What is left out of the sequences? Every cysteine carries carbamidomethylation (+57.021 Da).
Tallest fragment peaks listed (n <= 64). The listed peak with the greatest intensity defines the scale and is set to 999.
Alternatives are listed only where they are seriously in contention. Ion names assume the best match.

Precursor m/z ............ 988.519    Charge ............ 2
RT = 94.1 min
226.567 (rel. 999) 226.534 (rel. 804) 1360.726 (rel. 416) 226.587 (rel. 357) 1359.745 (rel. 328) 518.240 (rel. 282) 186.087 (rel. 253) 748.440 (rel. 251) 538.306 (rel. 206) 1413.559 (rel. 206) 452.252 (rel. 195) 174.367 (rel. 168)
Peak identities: [(538.306, "y4"), (748.440, "y6 +PI"), (1359.745, "y13"), (186.087, "b2 +NA"), (518.240, "b5 +FNA"), (452.252, "int PGSPI")]
Ranking: {"NAFNAVAGEIPGSPIFIMK": "90%"}
PTMs: none; Elemental formula: C91H142N22O25S; Theoretical neutral mass: 1975.0237 Da; Share of listed intensity explained: 34%; Bonds covered: 5 of 18

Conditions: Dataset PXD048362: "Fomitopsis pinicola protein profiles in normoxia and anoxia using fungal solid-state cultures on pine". The sample derives from Fomitopsis pinicola. Digest: trypsin. Source instrument: Orbitrap Exploris 480.